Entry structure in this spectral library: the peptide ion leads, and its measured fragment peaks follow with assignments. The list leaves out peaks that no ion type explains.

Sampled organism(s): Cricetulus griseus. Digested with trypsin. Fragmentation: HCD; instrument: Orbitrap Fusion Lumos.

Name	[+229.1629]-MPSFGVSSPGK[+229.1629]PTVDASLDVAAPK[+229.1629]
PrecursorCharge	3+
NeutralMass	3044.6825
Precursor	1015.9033
peak_mz | INTENSITY [%] | label
:-: | :-: | :-:
230.171 | 100.00 | intact tag
333.216 | 24.84 | a1
361.211 | 35.28 | b1
376.277 | 13.46 | y1
389.183 | 3.57 | int PSFG
473.329 | 77.10 | y2
512.340 | 5.95 | int PGK[+229.1629]
544.366 | 14.77 | y3
545.296 | 5.39 | b3
615.403 | 11.47 | y4
664.370 | 4.99 | a4
692.364 | 4.96 | b4
714.471 | 9.50 | y5
749.386 | 9.67 | b5
767.429 | 10.03 | b11++
820.460 | 4.47 | a6
829.499 | 4.41 | y6
848.454 | 5.90 | b6
935.485 | 5.98 | b7
973.527 | 8.15 | b15++
1012.593 | 3.92 | y16++
1022.518 | 6.98 | b8
1100.651 | 4.90 | y9
1166.617 | 6.81 | b19++
1512.845 | 4.83 | y13
$$$$
How sure: 0.99

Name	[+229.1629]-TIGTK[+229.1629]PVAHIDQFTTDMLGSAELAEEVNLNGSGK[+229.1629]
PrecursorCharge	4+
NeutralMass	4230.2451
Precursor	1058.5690
peak_mz | INTENSITY [%] | label
:-: | :-: | :-:
201.087 | 10.62 | int AE
230.170 | 37.76 | intact tag
376.276 | 15.70 | y1
433.297 | 20.66 | y2
520.330 | 14.46 | y3
531.325 | 11.04 | b11+++
574.011 | 13.64 | b12+++
577.351 | 42.30 | y4
578.380 | 7.56 | b7++
613.898 | 17.66 | b8++
623.034 | 13.93 | b13+++
674.367 | 8.59 | y5-NH3
682.427 | 35.14 | b9++
691.394 | 42.30 | y5
728.741 | 100.00 | b16+++
738.969 | 17.20 | b10++
772.422 | 11.29 | b17+++
796.483 | 33.49 | b11++
804.478 | 13.55 | y6
860.512 | 16.87 | b12++
918.521 | 31.89 | y7
934.047 | 16.40 | b13++
959.630 | 10.23 | b5
975.565 | 7.80 | b14-H2O++
1017.589 | 13.70 | y8
1084.103 | 8.44 | b16-NH3++
1092.608 | 46.63 | b16++
1158.129 | 17.00 | b17++
$$$$
How sure: 0.99

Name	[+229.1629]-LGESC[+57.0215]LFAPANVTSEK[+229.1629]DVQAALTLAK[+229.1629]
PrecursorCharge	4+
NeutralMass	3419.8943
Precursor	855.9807
peak_mz | INTENSITY [%] | label
:-: | :-: | :-:
120.081 | 58.15 | F immonium
169.097 | 15.08 | int AP
230.170 | 100.00 | intact tag
283.141 | 33.57 | int PAN
343.255 | 15.56 | b1
376.277 | 72.71 | y1
447.313 | 95.70 | y2
529.319 | 19.15 | b3
560.398 | 36.08 | y3
616.352 | 11.21 | b4
661.445 | 52.25 | y4
748.386 | 12.77 | a5
774.529 | 15.00 | y5
776.382 | 63.87 | b5
845.567 | 11.23 | y6
861.472 | 20.09 | a6
889.467 | 87.45 | b6
916.604 | 10.74 | y7
967.073 | 10.94 | y14++
967.575 | 20.57 | y14++ iso1
1008.541 | 14.23 | a7
1036.535 | 62.11 | b7
1107.571 | 73.05 | b8
1139.594 | 10.91 | b17++
$$$$
How sure: 0.99

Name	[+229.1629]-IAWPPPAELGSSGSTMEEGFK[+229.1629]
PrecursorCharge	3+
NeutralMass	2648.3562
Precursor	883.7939
peak_mz | INTENSITY [%] | label
:-: | :-: | :-:
120.081 | 3.69 | F immonium
230.170 | 36.84 | intact tag
266.150 | 5.05 | int PPA
298.140 | 5.41 | int PAE
315.260 | 9.23 | a1
343.255 | 14.23 | b1
363.203 | 9.20 | int PPPA
376.277 | 33.20 | y1
386.297 | 4.03 | a2
395.193 | 15.32 | int PPAE
414.292 | 50.39 | b2
492.246 | 17.31 | int PPPAE
523.345 | 12.05 | y2
572.376 | 17.52 | a3
580.366 | 38.87 | y3
600.371 | 100.00 | b3
605.330 | 3.97 | int PPPAEL
691.398 | 4.54 | y4-H2O
697.424 | 13.51 | b4
709.409 | 21.56 | y4
820.440 | 4.74 | y5-H2O
838.451 | 18.41 | y5
962.566 | 3.66 | b7
969.492 | 10.55 | y6
1070.540 | 6.15 | y7
1091.609 | 12.17 | b8
1157.572 | 3.40 | y8
1158.575 | 3.77 | y8 iso1
1214.593 | 6.36 | y9
$$$$
How sure: 0.99

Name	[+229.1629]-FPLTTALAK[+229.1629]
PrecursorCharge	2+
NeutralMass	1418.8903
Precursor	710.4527
peak_mz | INTENSITY [%] | label
:-: | :-: | :-:
230.170 | 100.00 | intact tag
312.192 | 4.74 | int PLT
349.244 | 32.35 | a1
376.276 | 22.13 | y1
377.239 | 45.41 | b1
447.313 | 23.55 | y2
474.291 | 3.85 | b2
484.277 | 3.81 | int PLTTA
560.396 | 13.83 | y3
587.376 | 5.33 | b3
631.434 | 9.89 | y4
688.423 | 3.68 | b4
732.482 | 9.58 | y5
833.527 | 9.87 | y6
860.508 | 6.10 | b6
946.609 | 3.65 | y7
1043.666 | 18.35 | y8
$$$$
How sure: 0.99